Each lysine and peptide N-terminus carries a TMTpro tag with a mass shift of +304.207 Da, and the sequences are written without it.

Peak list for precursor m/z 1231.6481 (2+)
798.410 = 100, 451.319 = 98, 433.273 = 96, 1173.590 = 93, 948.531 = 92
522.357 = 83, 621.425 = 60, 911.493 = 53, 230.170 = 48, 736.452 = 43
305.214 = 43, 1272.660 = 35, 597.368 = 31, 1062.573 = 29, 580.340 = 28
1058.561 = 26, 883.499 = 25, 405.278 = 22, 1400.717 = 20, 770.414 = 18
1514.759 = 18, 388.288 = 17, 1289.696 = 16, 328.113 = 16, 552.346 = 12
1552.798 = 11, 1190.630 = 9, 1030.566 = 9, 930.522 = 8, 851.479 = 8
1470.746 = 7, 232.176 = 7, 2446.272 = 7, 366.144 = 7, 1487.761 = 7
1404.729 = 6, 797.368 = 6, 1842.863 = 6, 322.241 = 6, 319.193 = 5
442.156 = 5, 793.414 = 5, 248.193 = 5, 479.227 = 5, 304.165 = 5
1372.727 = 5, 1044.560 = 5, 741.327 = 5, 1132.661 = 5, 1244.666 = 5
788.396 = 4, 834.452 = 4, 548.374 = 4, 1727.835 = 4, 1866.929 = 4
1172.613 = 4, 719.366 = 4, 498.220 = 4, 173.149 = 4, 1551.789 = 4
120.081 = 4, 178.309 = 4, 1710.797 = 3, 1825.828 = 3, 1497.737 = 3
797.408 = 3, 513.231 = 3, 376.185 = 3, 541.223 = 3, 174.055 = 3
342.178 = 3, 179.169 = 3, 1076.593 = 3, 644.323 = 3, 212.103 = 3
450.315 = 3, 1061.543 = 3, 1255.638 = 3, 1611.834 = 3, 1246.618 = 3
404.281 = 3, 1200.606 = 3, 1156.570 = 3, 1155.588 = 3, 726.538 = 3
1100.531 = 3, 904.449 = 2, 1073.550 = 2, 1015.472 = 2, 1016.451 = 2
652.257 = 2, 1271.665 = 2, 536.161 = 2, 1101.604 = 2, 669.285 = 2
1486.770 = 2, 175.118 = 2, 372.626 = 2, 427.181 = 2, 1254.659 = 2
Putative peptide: QFW(diox)IFDVQNPDDVAK [90%]
Modified residues: dioxidation on W3 | Elemental formula: C101[13C]14H170N22[15N]4O33 | Calculated monoisotopic mass: 2461.2775 Da | Error: +1.7 ppm | Matched intensity: 80% | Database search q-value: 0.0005 | Organism: Mus musculus | Order not shown by the fragments: none
Peak annotations: 451.319 (y1 +K), 522.357 (y2 +A), 621.425 (y3 +V), 736.452 (y4 +D), 851.479 (y5 +D), 948.531 (y6 +P), 1062.573 (y7 +N), 1190.630 (y8 +Q), 1289.696 (y9 +V), 1404.729 (y10 +D), 1551.789 (y11 +F), 433.273 (b1 +Q), 580.340 (b2 +F), 798.410 (b3 +W(diox)), 911.493 (b4 +I), 1058.561 (b5 +F), 1173.590 (b6 +D), 1272.660 (b7 +V), 1400.717 (b8 +Q), 1514.759 (b9 +N), 834.452 (y5-NH3), 930.522 (y6-H2O), 1044.560 (y7-H2O), 1172.613 (y8-H2O), 1155.588 (b6-H2O), 1156.570 (b6-NH3), 1255.638 (b7-NH3), 1497.737 (b9-NH3), 405.278 (a1), 552.346 (a2), 770.414 (a3), 883.499 (a4), 1030.566 (a5), 1244.666 (a7), 1372.727 (a8), 1486.770 (a9), 212.103 (internal-NP), 328.113 (internal-PDD), 342.178 (internal-VQN), 366.144 (internal-FW(diox)), 376.185 (internal-IFD), 427.181 (internal-PDDV), 442.156 (internal-NPDD), 479.227 (internal-FW(diox)I), 498.220 (internal-PDDVA), 120.081 (imm. F), 305.214 (whole tag)

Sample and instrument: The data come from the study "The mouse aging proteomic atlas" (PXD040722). Derived from Mus musculus. Experimental condition: strain: C57BL/6J; genotype: wild type; mixed in run: ages 6, 15, 24 and 30 months. Digestion enzyme: trypsin. Measured on Orbitrap Fusion Lumos.